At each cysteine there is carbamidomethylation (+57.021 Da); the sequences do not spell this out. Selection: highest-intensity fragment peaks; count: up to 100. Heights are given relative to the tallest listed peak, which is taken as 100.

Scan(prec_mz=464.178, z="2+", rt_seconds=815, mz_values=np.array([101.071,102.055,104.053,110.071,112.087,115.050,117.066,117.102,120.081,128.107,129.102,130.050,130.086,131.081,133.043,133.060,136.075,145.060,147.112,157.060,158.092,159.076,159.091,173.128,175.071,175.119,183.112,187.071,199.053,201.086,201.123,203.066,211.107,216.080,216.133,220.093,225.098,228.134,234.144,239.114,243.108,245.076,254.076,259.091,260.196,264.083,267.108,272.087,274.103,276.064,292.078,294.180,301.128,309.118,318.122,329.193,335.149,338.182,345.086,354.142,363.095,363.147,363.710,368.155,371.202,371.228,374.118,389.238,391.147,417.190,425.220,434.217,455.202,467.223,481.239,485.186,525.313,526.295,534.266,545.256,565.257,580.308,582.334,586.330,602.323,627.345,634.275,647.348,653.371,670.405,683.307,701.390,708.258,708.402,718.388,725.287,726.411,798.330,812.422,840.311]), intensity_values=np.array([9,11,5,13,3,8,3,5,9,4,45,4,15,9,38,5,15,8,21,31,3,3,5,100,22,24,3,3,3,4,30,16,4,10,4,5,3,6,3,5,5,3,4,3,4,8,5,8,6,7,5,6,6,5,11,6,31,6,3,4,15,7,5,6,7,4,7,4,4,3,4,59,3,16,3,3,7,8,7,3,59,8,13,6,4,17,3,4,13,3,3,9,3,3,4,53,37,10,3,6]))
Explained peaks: 175.119 y1 | 335.149 y2 | 434.217 y3 | 565.257 y4 | 725.287 y5 | 363.147 y5^2 | 840.311 y6 | 203.066 b2 | 363.095 b3 | 158.092 y1-17 | 318.122 y2-17 | 417.190 y3-17 | 708.258 y5-17 | 345.086 b3-18 | 175.071 a2 | 391.147 internal CMV | 104.053 immonium M | 112.087 immonium R-17 | 133.043 immonium C(cam)
Candidate sequences:
1. SDCMVCR	almost certain
Mods: only the fixed ones
Molecular formula: C33H58N12O13S3
Theoretical neutral mass: 926.3408 Da
Intensity explained: 34%
Bond coverage: 6 of 6
Source protein: Uncharacterized protein LOC116287301 (LOC116287301, A0A6P8H2K3)
Protein positions: 172-178
Measured neutral mass: 926.341 Da
Order taken from the database: none

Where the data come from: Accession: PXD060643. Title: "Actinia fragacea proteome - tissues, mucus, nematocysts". Origin (species): Actinia fragacea. The sample: material: nematocysts; extract: SDT buffer protein extract, trypsin digest. Enzyme: trypsin. The experiment used Q Exactive HF as its mass spectrometer.